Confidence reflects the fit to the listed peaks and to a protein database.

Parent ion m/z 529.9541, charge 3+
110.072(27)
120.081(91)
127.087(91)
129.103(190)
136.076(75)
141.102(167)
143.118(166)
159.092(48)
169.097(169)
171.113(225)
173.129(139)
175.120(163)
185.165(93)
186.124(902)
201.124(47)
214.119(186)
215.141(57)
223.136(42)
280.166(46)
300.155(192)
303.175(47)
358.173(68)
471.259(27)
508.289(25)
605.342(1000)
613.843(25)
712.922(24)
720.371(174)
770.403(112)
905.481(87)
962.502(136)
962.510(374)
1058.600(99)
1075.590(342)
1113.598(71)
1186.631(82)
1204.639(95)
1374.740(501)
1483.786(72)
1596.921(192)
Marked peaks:
m/z 136.076: Imm-Y
m/z 141.102: int PA-CO
m/z 143.118: int GL-CO
m/z 169.097: int PA
m/z 171.113: int GL
m/z 175.120: y1
m/z 186.124: a2
m/z 214.119: b2
m/z 300.155: int GLE
m/z 303.175: y5 2+
m/z 358.173: int GGKD
m/z 508.289: y4
m/z 605.342: y5
m/z 720.371: y6
m/z 905.481: y8
m/z 962.502: y9
m/z 1075.590: y10
m/z 1186.631: y11-H2O
m/z 1204.639: y11
m/z 1374.740: y13
Suggested sequence: NVGLELGGKDPAYVR
Probability correct: 0.99
Theoretical neutral mass: 1586.8417 Da
Mass error: -0.7 ppm
Backbone bonds with an ion: 9 of 14
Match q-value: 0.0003
Peptide ends: one end was not made by the enzyme
Order not shown by the fragments: N1-V2, G3-L4, G8-K9, A12-V14

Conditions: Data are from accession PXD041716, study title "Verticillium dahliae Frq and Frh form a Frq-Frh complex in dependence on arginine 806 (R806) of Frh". Organism(s): Verticillium dahliae JR2. The sample: strain: JR2; material: mycelium; medium: simulated xylem medium; time: 2 days; extract: GFP pull-down eluate. The digesting enzyme was trypsin. Recorded on Q Exactive HF. Where isotope peaks gave a fragment's charge, it was converted to its singly charged m/z.